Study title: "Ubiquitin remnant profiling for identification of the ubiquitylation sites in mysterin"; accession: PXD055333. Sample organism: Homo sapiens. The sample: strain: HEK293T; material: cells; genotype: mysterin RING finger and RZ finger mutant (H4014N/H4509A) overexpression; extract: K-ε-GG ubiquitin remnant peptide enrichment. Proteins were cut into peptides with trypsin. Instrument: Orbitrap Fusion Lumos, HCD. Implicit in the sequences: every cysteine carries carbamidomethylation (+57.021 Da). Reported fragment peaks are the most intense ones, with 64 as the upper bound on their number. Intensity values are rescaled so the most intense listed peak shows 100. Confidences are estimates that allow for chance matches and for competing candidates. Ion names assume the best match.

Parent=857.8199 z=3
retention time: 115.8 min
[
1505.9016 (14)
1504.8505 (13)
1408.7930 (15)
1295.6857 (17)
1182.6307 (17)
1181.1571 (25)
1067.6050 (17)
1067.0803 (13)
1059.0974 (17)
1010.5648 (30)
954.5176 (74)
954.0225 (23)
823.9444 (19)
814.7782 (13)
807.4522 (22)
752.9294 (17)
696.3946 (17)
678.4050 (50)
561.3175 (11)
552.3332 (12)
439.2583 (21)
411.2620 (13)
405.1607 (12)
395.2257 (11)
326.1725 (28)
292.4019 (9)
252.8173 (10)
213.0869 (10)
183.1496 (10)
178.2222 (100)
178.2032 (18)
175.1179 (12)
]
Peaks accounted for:
  175.1179 y1 +R
  678.4050 y6
  807.4522 y7 +E
  954.5176 y8 +F
  1067.6050 y9 +I
  1295.6857 y11 +NN
  1408.7930 y12 +L
  823.9444 y14 2+ +HT
  954.0225 y16 2+ +FL
  1010.5648 y17 2+ +I
  1181.1571 y20 2+ +DLI
  326.1725 b3 +LPD
  439.2583 b4 +L
  552.3332 b5 +I
  1504.8505 b13
  752.9294 b13 2+
  395.2257 y7-H2O 2+
  183.1496 a2
  411.2620 a4
  213.0869 internal PD
Shortlist: {"LPDLIIFLHTLNNIFEPHVAVR": "almost certain, 99%"}
Molecular formula: C122H191N31O30; Intensity explained: 63%; Cleavages seen: 13 of 21; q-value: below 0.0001; Precursor neutral mass: 2570.438 Da